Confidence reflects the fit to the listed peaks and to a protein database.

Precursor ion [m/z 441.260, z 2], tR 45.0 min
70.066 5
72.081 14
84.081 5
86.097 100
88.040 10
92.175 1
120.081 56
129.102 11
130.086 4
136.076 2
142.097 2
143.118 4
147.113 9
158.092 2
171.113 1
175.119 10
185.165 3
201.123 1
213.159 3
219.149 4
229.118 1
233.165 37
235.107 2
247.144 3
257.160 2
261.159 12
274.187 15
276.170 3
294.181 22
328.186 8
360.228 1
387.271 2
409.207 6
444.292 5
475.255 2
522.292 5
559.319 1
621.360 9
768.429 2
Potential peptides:
- LFVLDFK	99%
Modified residues: none
Molecular formula: C45H68N8O10
Explained intensity: 86%
Source protein: Probable protease SohB (sohB, B6EJI3)
Taxon: Aliivibrio salmonicida
Neutral mass: 880.505 Da
Interpreted peaks: 72.081 [Imm-V] | 84.081 [Imm-K-NH3] | 86.097 [Imm-L/I] | 88.040 [Imm-D] | 120.081 [Imm-F] | 129.102 [y_1-H2O] | 130.086 [y_1-NH3] | 147.113 [y_1] | 185.165 [internal VL-CO] | 201.123 [internal LD-CO] | 213.159 [internal VL] | 219.149 [internal FV-CO] | 229.118 [internal LD] | 233.165 [a_2] | 247.144 [internal FV] | 261.159 [b_2] | 276.170 [y_2-H2O] | 294.181 [y_2] | 328.186 [internal VLD] | 360.228 [b_3] | 409.207 [y_3] | 475.255 [internal FVLD] | 522.292 [y_4] | 621.360 [y_5] | 768.429 [y_6]

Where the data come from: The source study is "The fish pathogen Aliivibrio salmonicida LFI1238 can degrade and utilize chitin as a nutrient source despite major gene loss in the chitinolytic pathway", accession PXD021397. This one is from Aliivibrio salmonicida LFI1238. Conditions of this sample: strain: LFI1238; medium: minimal medium with 1% beta-chitin as sole carbon source; time: mid-exponential phase. Digestion protease: trypsin. Acquisition details: instrument Q Exactive, fragmentation HCD.